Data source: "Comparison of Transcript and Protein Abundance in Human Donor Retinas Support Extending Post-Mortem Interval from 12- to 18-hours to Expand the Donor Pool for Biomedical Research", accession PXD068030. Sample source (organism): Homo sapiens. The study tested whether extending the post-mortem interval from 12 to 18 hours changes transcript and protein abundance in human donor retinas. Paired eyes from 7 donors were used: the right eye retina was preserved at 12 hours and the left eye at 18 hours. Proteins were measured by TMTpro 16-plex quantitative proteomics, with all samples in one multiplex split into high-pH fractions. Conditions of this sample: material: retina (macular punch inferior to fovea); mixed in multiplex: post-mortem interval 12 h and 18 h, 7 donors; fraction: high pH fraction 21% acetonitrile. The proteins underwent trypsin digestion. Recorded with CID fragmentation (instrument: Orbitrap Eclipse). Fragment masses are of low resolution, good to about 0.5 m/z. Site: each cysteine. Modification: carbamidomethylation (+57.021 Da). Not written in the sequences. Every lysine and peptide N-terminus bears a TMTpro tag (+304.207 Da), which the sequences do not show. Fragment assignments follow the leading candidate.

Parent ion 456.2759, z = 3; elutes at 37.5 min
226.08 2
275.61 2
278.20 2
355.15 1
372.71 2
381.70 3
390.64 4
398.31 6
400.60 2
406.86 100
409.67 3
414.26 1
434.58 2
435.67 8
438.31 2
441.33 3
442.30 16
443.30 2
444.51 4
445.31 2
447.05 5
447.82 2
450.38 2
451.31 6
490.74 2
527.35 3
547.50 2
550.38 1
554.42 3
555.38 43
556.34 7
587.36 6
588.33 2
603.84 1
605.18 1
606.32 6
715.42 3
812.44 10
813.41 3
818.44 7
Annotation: 587.36 (y5); 715.42 (y6 +Q); 812.44 (y7 +P); 406.86 (y7 2+); 442.30 (b1 +H); 555.38 (b2 +I); 547.50 (b7 2+); 441.33 (y4-NH3); 381.70 (b4-H2O 2+); 527.35 (a2); 443.30 (b1 isotope); 556.34 (b2 isotope); 588.33 (y5 isotope); 813.41 (y7 isotope)
Putative peptide: HIPQEALVR
Estimated confidence: 99%
Formula: C55[13C]7H104N16[15N]2O16 | Theoretical neutral mass: 1365.8053 Da | Intensity explained: 72% | Cleavages seen: 5 of 8 | From protein: Rod cGMP-specific 3',5'-cyclic phosphodiesterase subunit alpha (PDE6A, P16499) | Peptide ends: one end was not made by the enzyme